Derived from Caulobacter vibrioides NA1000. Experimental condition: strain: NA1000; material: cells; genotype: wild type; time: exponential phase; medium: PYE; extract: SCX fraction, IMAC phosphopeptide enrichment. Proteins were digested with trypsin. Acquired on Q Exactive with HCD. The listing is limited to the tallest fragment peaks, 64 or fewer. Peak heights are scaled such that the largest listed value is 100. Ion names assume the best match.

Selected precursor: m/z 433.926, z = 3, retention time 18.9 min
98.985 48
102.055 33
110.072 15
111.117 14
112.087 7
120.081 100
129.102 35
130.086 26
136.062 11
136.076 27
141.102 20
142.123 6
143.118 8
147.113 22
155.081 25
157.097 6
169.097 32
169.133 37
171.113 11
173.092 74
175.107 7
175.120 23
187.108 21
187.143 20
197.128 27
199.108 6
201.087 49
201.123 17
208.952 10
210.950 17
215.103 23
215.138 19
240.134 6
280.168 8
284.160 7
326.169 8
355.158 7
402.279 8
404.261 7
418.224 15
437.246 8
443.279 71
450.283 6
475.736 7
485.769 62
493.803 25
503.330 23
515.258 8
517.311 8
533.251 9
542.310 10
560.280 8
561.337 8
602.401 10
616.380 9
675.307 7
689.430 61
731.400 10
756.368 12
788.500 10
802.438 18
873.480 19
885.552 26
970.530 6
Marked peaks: 147.113 is y1 +K, 404.261 is y3 +TR, 503.330 is y4 +V, 602.401 is y5 +V, 689.430 is y6 +S, 788.500 is y7 +V, 885.552 is y8 +P, 443.279 is y8^2, 493.803 is y9^2 +T, 201.087 is b2 +AE, 129.102 is y1-H2O, 130.086 is y1-NH3, 173.092 is a2, 284.160 is internal-PVS, 102.055 is immonium E, 112.087 is immonium R-NH3
Possible identities:
1. AEITPVSVVTRK (confidence 99%)
Calculated mass: 1298.7558 Da
Intensity explained: 37%
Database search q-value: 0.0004
Protein match: Acetyl-CoA acetyltransferase (CCNA_00938, A0A0H3C4Z7)
Taxon: Caulobacter vibrioides